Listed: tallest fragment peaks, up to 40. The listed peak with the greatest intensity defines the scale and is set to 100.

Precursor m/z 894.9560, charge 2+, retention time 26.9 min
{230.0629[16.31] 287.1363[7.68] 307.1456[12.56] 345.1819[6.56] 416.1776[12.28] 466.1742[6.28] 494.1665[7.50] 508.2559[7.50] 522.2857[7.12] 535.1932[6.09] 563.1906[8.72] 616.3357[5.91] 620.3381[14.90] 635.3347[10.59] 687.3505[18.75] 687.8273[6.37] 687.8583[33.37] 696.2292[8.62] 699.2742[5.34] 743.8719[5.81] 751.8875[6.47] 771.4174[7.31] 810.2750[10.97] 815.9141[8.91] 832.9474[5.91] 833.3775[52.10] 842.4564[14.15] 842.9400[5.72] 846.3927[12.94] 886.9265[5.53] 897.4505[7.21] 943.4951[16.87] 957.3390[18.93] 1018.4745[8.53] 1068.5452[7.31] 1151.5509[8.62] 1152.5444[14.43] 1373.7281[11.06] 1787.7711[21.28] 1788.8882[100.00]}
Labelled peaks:
m/z 771.4174: y(8)
m/z 842.4564: y(9) +A
m/z 943.4951: y(10) +T
m/z 1373.7281: y(14)
m/z 687.3505: y(14)^2
m/z 751.8875: y(15)^2 +E
m/z 815.9141: y(16)^2 +Q
m/z 287.1363: b(3) +SAQ
m/z 416.1776: b(4) +E
m/z 846.3927: b(8)
m/z 1018.4745: b(10) +TA
m/z 1788.8882: precursor
Rank 1: SAQEPGYLTAAQAASAPR
Probability: 65%
Alternatives: none in contention

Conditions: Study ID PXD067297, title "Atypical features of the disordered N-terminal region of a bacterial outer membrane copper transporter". Taxonomy: Caulobacter vibrioides NA1000. Recorded for this sample: strain: NA1000; medium: PYE. Proteolysis was carried out with trypsin. Mass spectrometer: timsTOF Pro.